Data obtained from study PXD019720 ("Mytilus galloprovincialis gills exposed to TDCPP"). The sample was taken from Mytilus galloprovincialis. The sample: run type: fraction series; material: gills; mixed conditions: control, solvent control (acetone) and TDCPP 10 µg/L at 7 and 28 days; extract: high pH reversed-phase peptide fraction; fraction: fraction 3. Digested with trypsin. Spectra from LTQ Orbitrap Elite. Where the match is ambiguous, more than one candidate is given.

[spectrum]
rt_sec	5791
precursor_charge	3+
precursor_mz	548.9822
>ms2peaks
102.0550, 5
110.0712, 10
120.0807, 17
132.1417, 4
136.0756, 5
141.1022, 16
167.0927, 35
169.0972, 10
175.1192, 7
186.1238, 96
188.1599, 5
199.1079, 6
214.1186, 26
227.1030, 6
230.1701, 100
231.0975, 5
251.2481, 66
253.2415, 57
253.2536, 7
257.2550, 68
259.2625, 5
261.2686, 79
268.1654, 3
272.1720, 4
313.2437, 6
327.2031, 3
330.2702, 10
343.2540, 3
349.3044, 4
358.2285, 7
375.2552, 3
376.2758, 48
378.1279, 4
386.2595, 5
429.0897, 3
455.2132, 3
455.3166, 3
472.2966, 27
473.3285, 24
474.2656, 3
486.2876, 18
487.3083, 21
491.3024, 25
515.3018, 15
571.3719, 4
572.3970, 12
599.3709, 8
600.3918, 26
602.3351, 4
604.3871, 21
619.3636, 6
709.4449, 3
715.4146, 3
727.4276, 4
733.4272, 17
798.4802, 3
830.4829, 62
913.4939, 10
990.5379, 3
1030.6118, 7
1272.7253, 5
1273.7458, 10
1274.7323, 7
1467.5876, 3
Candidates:
* (tmt)-QQIQADLQDK(tmt) (fairly confident)
Molecular formula: C65[13C]8H123N17[15N]2O23 | Monoisotopic mass: 1643.9248 Da | Precursor mass error: -0.0 ppm | Matched intensity: 22% | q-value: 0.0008 | From protein: Tektin (MGAL_10B039022, A0A8B6CY60) | Position in protein: 169-178 | Protein's organism: Mytilus galloprovincialis | Neutral mass: 1643.925 Da
Peak identities: tag ion = 230.17, b1 = 358.23, y1 = 376.28, b2 = 486.29, y2 = 491.30, a3 = 571.37, b3 = 599.37, y3-NH3 = 602.34, y3 = 619.36, y4-NH3 = 715.41, b4 = 727.43, b6 = 913.49